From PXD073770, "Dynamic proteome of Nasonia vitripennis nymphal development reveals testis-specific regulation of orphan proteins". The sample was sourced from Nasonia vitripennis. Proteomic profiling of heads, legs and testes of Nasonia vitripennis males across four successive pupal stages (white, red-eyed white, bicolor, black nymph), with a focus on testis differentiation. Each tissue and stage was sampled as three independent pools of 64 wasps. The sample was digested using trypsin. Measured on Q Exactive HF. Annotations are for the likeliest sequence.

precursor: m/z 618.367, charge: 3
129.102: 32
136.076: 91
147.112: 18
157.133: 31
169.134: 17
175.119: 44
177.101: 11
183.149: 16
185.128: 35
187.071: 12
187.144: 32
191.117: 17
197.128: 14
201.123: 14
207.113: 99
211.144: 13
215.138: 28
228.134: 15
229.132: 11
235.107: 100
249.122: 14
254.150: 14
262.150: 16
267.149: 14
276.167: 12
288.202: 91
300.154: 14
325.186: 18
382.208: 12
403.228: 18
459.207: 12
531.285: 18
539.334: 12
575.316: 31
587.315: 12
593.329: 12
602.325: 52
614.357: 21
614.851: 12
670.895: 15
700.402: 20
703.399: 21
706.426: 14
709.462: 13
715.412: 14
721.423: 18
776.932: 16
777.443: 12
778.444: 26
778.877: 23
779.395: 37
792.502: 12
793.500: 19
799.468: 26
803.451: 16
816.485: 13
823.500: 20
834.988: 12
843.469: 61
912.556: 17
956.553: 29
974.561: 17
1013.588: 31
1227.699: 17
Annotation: 175.119 y1 +R, 602.325 y5, 715.412 y6 +L, 843.469 y8 +GA, 956.553 y9 +L, 1227.699 y12 +GTL, 614.357 y12++, 670.895 y13++ +L, 721.423 y14++ +T, 778.444 y15++ +N, 834.988 y16++ +I, 185.128 b2 +LA, 157.133 a2
Call: LAINTLGTLLGALPSKDR
Probability: 0.99
Calculated monoisotopic mass: 1852.0782 Da | Matched intensity: 24% | Bonds covered: 10 of 17 | Protein match: Integrator complex subunit 2 (A0A7M7GCK4) | Organism: Nasonia vitripennis | Neutral mass: 1852.079 Da | Residues whose order the peaks leave open: L1-A2, G7-L9, G11-A12, P14-D17